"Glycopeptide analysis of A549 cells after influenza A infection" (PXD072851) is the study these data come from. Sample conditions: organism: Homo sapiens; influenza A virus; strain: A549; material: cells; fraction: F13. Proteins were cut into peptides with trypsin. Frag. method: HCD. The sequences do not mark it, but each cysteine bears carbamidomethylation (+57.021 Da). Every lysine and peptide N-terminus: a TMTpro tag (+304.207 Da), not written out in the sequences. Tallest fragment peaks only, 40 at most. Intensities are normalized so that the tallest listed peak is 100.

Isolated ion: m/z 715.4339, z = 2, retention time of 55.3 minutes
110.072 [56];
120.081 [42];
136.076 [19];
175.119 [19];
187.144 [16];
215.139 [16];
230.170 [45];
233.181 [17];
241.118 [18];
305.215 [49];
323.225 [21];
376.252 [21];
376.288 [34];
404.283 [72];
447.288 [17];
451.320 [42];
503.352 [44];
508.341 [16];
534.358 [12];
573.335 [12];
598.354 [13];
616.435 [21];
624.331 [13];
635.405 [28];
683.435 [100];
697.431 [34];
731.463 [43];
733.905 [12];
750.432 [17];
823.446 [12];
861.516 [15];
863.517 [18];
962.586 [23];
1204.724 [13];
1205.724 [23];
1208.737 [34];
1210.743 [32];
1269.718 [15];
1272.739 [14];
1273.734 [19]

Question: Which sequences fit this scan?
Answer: VVLDTM(ox)K
How sure: 0.99

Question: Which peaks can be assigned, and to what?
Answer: 305.215 is whole tag; 376.288 is a1+; 404.283 is b1+; 451.320 is y1+; 503.352 is b2+; 534.358 is y2-CH4SO+; 598.354 is y2+; 616.435 is b3+; 635.405 is y3-CH4SO+; 683.435 is precursor-CH4SO++; 731.463 is b4+; 750.432 is y4-CH4SO+; 863.517 is y5-CH4SO+; 962.586 is y6-CH4SO+

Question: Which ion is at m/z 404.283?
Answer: m/z 404.283, ion b1+, the first residue (V), charge 1+.

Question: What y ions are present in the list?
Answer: y1 and y2.

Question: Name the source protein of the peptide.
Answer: KRR1 small subunit processome component homolog (KRR1, Q13601, Homo sapiens), residues 205 to 211.